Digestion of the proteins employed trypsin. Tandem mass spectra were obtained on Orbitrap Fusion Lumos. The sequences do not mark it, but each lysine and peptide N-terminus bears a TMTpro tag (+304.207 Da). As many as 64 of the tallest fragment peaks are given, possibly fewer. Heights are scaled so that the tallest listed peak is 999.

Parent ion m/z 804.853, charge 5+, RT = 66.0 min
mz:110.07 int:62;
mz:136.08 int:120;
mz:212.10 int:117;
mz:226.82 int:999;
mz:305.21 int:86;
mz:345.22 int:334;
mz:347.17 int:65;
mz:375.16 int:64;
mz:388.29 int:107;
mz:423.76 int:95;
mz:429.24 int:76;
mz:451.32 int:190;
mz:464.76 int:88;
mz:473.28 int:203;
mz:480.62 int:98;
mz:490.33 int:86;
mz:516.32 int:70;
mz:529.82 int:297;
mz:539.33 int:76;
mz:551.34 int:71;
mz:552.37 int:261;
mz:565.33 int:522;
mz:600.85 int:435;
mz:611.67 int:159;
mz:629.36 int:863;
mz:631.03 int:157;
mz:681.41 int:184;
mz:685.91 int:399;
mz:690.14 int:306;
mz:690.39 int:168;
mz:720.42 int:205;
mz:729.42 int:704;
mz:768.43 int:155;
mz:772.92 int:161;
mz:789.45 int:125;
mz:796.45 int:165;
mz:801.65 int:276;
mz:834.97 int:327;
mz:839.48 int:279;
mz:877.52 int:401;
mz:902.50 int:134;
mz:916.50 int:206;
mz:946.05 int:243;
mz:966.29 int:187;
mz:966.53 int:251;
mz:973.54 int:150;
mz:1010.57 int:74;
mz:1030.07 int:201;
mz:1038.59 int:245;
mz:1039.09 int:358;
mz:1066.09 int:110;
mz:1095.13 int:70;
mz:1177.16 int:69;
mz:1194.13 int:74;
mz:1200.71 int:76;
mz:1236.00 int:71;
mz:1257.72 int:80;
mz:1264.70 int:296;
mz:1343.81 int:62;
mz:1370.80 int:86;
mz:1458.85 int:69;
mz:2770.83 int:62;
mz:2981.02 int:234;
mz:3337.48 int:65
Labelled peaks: 110.07 H immonium, 136.08 Y immonium, 212.10 internal-PN, 305.21 intact tag, 345.22 b3++, 375.16 internal-PNY, 429.24 b5-NH3++, 451.32 y1, 464.76 b6-NH3++, 473.28 b6++, 490.33 internal-GK, 529.82 b7++, 552.37 y2, 565.33 b8++, 600.85 b9++, 629.36 b10++, 631.03 y12+++, 681.41 y3, 685.91 b11++, 720.42 b12-H2O++, 729.42 b12++, 834.97 b14++, 839.48 y5, 877.52 y11++, 916.50 b15++, 946.05 y12++, 1030.07 b17++, 1038.59 y14++, 1039.09 y14++ isotope, 1095.13 y15++, 1200.71 b9, 1257.72 b10, 1264.70 y9, 1370.80 b11
Putative peptide: RLDNAALAAGISPNYINAHGKPQSISAETK (high, 99%)
Formula: C158[13C]21H294N44[15N]6O53
Monoisotopic mass: 4019.2374 Da
Matched intensity: 64%
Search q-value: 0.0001
Residues the ladder does not order: R1-D3, N4-A6, P13-N14, G20-K21, P22-I25, S26-A27